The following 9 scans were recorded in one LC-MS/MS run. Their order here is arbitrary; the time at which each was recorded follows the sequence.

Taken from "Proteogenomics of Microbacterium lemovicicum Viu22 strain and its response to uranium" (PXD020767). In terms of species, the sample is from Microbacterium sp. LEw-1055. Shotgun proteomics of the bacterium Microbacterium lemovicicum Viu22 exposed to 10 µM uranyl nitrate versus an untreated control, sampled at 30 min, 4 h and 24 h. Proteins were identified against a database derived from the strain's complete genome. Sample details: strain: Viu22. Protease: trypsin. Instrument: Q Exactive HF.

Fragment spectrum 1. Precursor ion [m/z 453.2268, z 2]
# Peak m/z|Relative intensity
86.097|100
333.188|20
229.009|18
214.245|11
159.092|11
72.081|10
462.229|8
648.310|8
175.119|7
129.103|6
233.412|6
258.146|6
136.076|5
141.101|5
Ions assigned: [(86.097, "immonium L/I"), (159.092, "immonium W"), (175.119, "y1"), (258.146, "b3"), (333.188, "y3"), (462.229, "y4"), (648.310, "y5")]
Shortlist:
- SGIWEGTR [99%]
tR = 44.5 min

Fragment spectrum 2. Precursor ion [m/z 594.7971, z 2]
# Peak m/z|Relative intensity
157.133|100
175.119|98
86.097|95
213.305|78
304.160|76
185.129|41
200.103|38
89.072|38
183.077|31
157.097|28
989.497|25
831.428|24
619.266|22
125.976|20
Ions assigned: [(86.097, "immonium L/I"), (157.133, "int AL-CO"), (175.119, "y1"), (183.077, "b2-NH3"), (185.129, "int AL"), (200.103, "b2"), (304.160, "y2"), (619.266, "y5"), (831.428, "y7"), (989.497, "y9")]
Shortlist:
- AQSALVEADER [99%]
tR = 33.4 min

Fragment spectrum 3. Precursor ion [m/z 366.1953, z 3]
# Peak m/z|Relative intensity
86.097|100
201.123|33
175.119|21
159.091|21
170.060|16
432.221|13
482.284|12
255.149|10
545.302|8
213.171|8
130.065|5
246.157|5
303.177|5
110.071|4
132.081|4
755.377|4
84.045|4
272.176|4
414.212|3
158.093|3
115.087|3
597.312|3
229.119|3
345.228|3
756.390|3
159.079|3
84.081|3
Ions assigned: [(86.097, "immonium L/I"), (110.071, "immonium H"), (158.093, "y1-NH3"), (175.119, "y1"), (201.123, "a2"), (229.119, "b2"), (246.157, "y2"), (345.228, "y3"), (482.284, "y4"), (597.312, "y5"), (755.377, "y7")]
Shortlist:
- IDLGTDHVAR [99%]
tR = 37.4 min

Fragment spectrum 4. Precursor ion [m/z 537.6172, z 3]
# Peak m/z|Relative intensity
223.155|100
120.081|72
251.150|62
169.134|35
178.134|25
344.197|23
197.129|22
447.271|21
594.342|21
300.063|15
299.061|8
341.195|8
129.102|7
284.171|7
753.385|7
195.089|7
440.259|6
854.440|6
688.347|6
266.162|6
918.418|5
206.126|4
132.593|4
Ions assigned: [(120.081, "immonium F"), (129.102, "y1-H2O"), (169.134, "int PV-CO"), (195.089, "int GH"), (197.129, "int PV"), (223.155, "a2"), (251.150, "b2"), (266.162, "y2-H2O"), (284.171, "y2"), (341.195, "y3"), (344.197, "int PVF"), (440.259, "y4"), (447.271, "b4"), (594.342, "b5"), (688.347, "y6"), (753.385, "y7-CH4SO"), (854.440, "y8-CH4SO"), (918.418, "y8")]
Shortlist:
- HIPVFVTETM(+15.99)VGHK [99%]
tR = 50.6 min

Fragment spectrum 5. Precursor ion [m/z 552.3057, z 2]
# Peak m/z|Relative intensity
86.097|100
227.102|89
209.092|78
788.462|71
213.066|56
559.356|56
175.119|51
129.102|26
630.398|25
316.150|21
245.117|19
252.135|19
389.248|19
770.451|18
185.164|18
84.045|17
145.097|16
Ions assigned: [(86.097, "immonium L/I"), (175.119, "y1"), (227.102, "b2-H2O"), (245.117, "b2"), (316.150, "b3"), (389.248, "y3"), (559.356, "y5"), (630.398, "y6"), (770.451, "y8-H2O"), (788.462, "y8")]
Shortlist:
- (+42.01)-TTAGTAGLLTR [99%]
tR = 71.5 min

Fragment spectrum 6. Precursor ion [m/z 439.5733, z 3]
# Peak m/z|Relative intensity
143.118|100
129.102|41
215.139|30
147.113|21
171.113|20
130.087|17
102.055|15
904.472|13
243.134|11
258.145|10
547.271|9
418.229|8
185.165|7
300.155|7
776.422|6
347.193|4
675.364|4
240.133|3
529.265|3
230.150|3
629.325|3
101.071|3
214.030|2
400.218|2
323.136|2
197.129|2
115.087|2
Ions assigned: [(102.055, "immonium E"), (129.102, "y1-H2O"), (130.087, "y1-NH3"), (143.118, "a2"), (147.113, "y1"), (171.113, "b2"), (215.139, "int LE-CO"), (230.150, "int TK"), (243.134, "int LE"), (258.145, "y2-H2O"), (300.155, "int LEG"), (347.193, "y3"), (400.218, "y4-H2O"), (418.229, "y4"), (529.265, "y5-H2O"), (547.271, "y5"), (675.364, "y6"), (776.422, "y7"), (904.472, "y9")]
Shortlist:
- AVLEGATKEAAEK [99%]
tR = 26.1 min

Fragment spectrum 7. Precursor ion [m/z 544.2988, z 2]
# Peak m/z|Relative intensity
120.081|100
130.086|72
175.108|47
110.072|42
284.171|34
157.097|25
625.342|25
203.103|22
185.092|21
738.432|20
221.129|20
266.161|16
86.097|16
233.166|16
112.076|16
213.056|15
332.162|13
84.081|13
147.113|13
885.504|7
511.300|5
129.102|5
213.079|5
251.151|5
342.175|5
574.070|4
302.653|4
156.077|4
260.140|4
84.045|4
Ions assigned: [(84.081, "immonium K-NH3"), (86.097, "immonium L/I"), (110.072, "immonium H"), (120.081, "immonium F"), (129.102, "y1-H2O"), (130.086, "y1-NH3"), (147.113, "y1"), (175.108, "a2"), (185.092, "b2-H2O"), (203.103, "b2"), (251.151, "int LH"), (266.161, "y2-H2O"), (284.171, "y2"), (332.162, "b3-H2O"), (342.175, "int LNN"), (511.300, "y4"), (625.342, "y5"), (738.432, "y6"), (885.504, "y7")]
Shortlist:
- TTFLNNLHK [99%]
tR = 45.0 min

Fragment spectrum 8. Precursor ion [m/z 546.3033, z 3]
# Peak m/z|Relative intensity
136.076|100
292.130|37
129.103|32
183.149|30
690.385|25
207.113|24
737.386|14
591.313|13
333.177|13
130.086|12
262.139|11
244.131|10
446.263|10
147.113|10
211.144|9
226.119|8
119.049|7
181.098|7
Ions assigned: [(129.103, "y1-H2O"), (130.086, "y1-NH3"), (136.076, "immonium Y"), (147.113, "y1"), (183.149, "int PI-CO"), (207.113, "a2"), (211.144, "int PI"), (244.131, "y2-H2O"), (262.139, "y2"), (292.130, "int YQ"), (333.177, "y3"), (446.263, "y4"), (591.313, "b5"), (690.385, "b6"), (737.386, "y6")]
Shortlist:
- AYDKLVPIYQIADK [99%]
tR = 77.9 min

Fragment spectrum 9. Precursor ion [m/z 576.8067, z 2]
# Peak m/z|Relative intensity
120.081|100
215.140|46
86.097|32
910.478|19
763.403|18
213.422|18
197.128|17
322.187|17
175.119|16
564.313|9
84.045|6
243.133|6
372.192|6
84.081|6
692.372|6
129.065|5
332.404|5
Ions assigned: [(84.045, "immonium E-H2O"), (86.097, "immonium L/I"), (120.081, "immonium F"), (175.119, "y1"), (215.140, "a2"), (243.133, "b2"), (322.187, "y2"), (372.192, "b3-H2O"), (564.313, "y4"), (692.372, "y5"), (763.403, "y6"), (910.478, "y7")]
Shortlist:
- EIFAQLEFR [99%]
tR = 90.3 min